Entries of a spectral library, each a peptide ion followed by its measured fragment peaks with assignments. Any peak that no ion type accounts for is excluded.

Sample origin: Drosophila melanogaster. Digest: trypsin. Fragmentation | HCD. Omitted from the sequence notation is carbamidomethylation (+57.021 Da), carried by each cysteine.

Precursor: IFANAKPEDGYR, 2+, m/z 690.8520
120.082=171 imm. F
136.076=72 imm. Y
175.120=131 y1
186.088=89 internal AN
200.141=62 internal AK
233.166=336 a2
257.126=50 internal ANA
261.161=283 b2
332.199=97 b3
395.205=351 y3
404.195=102 internal FANA
446.241=52 b4
510.234=58 y4
517.279=101 b5
560.775=61 y10^2+
634.311=79 y11^2+
736.329=999 y6
864.424=241 y7
935.460=122 y8
1049.506=154 y9
1103.516=76 y10-17
1120.543=179 y10
Probability: 0.99

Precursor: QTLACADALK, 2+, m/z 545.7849
101.072=196 a1
129.103=999 y1-18
130.087=358 y1-17
147.114=747 y1
212.104=365 b2-18
230.115=221 b2
260.198=232 y2
325.188=197 b3-18
326.172=277 b3-17
331.235=310 y3
347.103=185 internal CAD
418.141=222 internal ACAD
446.263=195 y4
517.299=347 y5
536.779=433 precursor-18^2+
677.331=784 y6
742.321=269 b7-18
748.369=978 y7
813.359=311 b8-18
861.456=562 y8
962.500=149 y9
Probability: 0.99

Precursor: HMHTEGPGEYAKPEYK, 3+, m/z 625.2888
102.056=79 imm. E
110.072=999 imm. H
129.103=796 y1-18
130.087=308 y1-17
136.076=379 imm. Y
147.114=476 y1
155.082=87 internal GP
227.104=178 internal PE
239.115=112 internal HT
241.113=129 a2
269.108=578 b2
284.125=100 internal EGP
310.178=468 y2
338.137=74 b6-18^2+
341.146=71 internal EGPG
347.144=83 b6^2+
388.157=239 b3-18
390.168=118 internal PEY
424.182=109 b8^2+
488.705=219 b9^2+
518.267=119 y4-18
536.275=710 y4
636.259=139 b5
664.369=229 y5
675.271=93 b6-18
693.281=301 b6
735.411=247 y6
794.380=70 y14-18^2+
803.383=111 y14^2+
898.471=290 y7
976.399=209 b9
1027.512=93 y8
1066.535=91 y9-18
1084.527=134 y9
1139.459=69 b10
1210.498=85 b11
Probability: 0.90

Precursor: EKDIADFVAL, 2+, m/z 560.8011
102.056=47 a1
120.082=999 imm. F
132.103=597 y1
143.118=46 internal VA-28
171.113=65 internal VA
185.129=48 y2-18
201.124=39 internal DI-28
203.140=581 y2
229.119=65 internal DI
240.135=83 b2-18
258.146=77 b2
263.103=48 internal DF
300.155=45 internal DIA
334.140=62 internal ADF
355.163=64 b3-18
373.172=64 b3
415.183=35 internal DIAD
433.208=35 internal ADFV
468.247=47 b4-18
654.310=104 b6-18
672.321=117 b6
801.379=143 b7-18
819.392=264 b7
900.444=57 b8-18
918.460=73 b8
Probability: 0.99

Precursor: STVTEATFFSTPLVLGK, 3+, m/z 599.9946
120.082=999 imm. F
129.103=93 y1-18
147.113=60 y1
161.093=92 a2
171.077=43 b2-18
171.114=37 internal LG
173.129=49 internal TV-28
183.150=54 internal PL-28
189.087=96 b2
201.124=29 internal TV
203.104=29 internal TE-28
204.135=100 y2
211.145=88 internal PL
221.130=124 internal TF-28
231.098=70 internal TE
249.125=56 internal TF
270.146=88 b3-18
302.135=53 internal TEA
310.214=118 internal PLV
317.220=137 y3
355.236=73 y7-18^2+
371.194=39 b4-18
399.228=26 internal STPL
416.288=66 y4
423.298=61 internal PLVL
500.241=32 b5-18
529.372=41 y5
571.272=46 b6-18
626.426=269 y6
672.324=36 b7-18
727.473=80 y7
814.511=190 y8
819.388=39 b8-18
961.578=95 y9
Probability: 0.99